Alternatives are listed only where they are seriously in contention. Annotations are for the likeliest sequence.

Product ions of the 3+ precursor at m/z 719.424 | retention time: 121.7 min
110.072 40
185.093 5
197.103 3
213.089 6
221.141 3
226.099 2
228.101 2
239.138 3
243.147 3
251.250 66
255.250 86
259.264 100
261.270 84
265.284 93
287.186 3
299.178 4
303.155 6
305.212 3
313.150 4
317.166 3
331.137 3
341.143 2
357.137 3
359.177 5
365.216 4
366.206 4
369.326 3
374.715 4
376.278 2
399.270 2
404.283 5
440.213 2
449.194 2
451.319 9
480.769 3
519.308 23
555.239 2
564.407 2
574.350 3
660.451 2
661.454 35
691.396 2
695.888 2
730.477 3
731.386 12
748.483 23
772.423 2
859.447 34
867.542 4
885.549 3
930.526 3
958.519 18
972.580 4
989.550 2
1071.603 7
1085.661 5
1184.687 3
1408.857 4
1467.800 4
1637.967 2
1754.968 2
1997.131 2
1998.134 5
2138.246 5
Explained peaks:
m/z 451.32: y1 +K[TMTpro]
m/z 564.41: y2 +L
m/z 661.45: y3 +P
m/z 748.48: y4 +S
m/z 885.55: y5 +H
m/z 972.58: y6 +S
m/z 1085.66: y7 +L
m/z 1637.97: y12
m/z 404.28: b1 +[TMTpro]-V
m/z 519.31: b2 +D
m/z 731.39: b4 +PD
m/z 859.45: b5 +Q
m/z 958.52: b6 +V
m/z 1071.60: b7 +I
m/z 1184.69: b8 +L
m/z 730.48: y4-H2O
m/z 867.54: y5-H2O
m/z 1408.86: y10-NH3
m/z 695.89: b10-H2O 2+
m/z 930.53: a6
m/z 341.14: internal-PDQ
m/z 440.21: internal-PDQV
m/z 110.07: imm H
m/z 305.21: intact tag
Best hit: [TMTpro]-VDPDQVILSHSPLK[TMTpro], 0.99
Monoisotopic mass: 2155.2498 Da
Matched intensity: 31%
Measured neutral mass: 2155.250 Da
Order not shown by the fragments: P3-D4

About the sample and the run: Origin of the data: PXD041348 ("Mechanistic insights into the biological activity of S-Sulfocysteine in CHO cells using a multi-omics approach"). The sample was obtained from Cricetulus griseus. Conditions of this sample: run type: fraction series; strain: CHO-K1 GS; material: cells; extract: tryptic peptides, high pH reversed-phase fraction; fraction: fraction 3. The protease used was trypsin. Instrument | timsTOF Pro.